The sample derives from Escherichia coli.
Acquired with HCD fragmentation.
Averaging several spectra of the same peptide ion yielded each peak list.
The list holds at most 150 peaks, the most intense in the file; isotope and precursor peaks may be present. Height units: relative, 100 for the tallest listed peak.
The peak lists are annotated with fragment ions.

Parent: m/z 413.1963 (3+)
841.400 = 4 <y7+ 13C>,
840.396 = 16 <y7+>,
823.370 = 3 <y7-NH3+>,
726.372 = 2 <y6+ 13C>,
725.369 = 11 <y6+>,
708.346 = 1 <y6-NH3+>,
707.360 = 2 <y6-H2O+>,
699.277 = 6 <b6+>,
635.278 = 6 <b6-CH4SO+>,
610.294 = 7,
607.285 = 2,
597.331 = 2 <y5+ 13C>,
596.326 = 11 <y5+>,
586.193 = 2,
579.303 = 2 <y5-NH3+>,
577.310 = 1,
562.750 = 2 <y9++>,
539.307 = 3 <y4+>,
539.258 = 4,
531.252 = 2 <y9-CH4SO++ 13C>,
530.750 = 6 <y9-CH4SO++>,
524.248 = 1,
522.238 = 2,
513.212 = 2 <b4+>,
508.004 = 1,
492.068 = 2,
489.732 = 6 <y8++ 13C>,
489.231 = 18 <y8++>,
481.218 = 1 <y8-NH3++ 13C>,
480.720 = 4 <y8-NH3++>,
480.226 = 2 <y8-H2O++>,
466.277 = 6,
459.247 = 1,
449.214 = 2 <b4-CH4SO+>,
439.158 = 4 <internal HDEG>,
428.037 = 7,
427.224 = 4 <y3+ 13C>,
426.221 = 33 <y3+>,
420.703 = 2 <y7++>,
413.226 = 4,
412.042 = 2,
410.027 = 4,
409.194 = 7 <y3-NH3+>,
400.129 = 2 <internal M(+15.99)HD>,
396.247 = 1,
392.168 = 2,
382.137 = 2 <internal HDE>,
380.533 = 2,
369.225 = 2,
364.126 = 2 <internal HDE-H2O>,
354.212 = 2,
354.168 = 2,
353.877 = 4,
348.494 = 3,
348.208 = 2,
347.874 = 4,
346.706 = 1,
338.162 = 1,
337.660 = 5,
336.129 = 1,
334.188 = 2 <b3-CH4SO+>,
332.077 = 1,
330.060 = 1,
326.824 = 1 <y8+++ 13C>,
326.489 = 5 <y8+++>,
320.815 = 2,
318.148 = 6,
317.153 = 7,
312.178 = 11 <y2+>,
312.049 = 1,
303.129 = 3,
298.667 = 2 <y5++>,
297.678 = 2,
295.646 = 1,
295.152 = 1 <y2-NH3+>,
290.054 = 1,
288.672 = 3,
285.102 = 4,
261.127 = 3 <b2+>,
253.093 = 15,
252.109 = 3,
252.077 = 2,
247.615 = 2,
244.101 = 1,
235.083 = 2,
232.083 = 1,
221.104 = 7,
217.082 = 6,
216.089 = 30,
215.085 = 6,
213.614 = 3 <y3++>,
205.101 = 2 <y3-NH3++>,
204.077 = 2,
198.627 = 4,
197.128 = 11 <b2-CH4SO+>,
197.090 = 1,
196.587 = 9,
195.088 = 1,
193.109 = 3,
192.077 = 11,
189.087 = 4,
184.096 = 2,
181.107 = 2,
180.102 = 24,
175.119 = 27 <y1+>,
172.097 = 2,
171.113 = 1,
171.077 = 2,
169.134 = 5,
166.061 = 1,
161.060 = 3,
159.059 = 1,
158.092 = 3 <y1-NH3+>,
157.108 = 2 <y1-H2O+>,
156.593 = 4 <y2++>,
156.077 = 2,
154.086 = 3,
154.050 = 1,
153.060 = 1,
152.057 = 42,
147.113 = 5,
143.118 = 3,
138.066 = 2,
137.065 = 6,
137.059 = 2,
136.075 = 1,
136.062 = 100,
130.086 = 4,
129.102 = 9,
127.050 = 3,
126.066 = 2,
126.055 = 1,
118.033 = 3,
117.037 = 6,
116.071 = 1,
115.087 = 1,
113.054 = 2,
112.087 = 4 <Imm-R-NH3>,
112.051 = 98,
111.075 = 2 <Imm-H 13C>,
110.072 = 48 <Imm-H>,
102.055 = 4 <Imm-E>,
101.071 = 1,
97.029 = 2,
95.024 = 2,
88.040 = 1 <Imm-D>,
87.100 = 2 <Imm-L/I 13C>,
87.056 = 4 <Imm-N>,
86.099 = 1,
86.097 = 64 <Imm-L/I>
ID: LM(+15.99)HDEGINHR
Reliability: 99%
Also possible: n/a
Theoretical neutral mass: 1236.5670 Da; Matched intensity: 40%; Residues the ladder does not order: none